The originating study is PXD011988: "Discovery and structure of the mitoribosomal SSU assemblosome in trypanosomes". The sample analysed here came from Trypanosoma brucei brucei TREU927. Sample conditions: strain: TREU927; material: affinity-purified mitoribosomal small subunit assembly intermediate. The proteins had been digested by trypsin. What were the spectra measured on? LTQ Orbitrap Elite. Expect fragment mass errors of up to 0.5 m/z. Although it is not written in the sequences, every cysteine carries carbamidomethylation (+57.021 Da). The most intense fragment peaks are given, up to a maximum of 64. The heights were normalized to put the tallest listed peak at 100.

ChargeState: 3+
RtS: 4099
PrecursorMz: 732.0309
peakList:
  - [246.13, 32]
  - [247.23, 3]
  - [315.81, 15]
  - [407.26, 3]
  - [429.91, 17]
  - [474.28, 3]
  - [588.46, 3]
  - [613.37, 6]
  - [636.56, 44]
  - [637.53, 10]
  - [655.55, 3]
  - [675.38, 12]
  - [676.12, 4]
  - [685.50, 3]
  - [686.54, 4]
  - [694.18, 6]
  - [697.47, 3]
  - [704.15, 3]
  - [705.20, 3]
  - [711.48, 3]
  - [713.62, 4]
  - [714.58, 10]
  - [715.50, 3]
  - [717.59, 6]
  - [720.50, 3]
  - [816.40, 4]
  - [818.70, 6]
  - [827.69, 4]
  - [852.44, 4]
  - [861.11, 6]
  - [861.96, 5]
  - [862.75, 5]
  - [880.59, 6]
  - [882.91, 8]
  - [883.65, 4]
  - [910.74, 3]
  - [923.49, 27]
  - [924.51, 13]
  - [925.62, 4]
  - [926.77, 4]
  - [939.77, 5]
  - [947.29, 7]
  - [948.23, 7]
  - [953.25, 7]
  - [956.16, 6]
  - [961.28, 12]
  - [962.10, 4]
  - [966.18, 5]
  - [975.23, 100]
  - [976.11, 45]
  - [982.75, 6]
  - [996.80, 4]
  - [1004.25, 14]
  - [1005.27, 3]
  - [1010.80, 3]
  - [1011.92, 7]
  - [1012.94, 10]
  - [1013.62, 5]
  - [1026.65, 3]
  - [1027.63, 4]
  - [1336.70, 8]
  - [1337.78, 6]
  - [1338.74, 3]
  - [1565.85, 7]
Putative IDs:
  AVLEEMLDVQADLDRVEAR with a sodium ion in place of a proton (+21.982 Da); the site is not settled | 90%
Protein: Uncharacterized protein (Tb06.4M18.330, Q584U8)
Protein positions: 218-236
Explained peaks: 246.13 y2 | 315.81 y5 2+ | 429.91 y7 2+ | 474.28 y4 | 613.37 y5-NH3 | 636.56 y11 2+ | 675.38 y17 3+ | 694.18 y12 2+ | 861.11 b15 2+ | 880.59 y15 2+ | 910.74 b16 2+ | 923.49 b8 | 924.51 b8 13C | 956.16 y16 2+ | 975.23 b17 2+ | 1010.80 b18 2+ | 1012.94 y17 2+ | 1336.70 b12 | 1337.78 b12 13C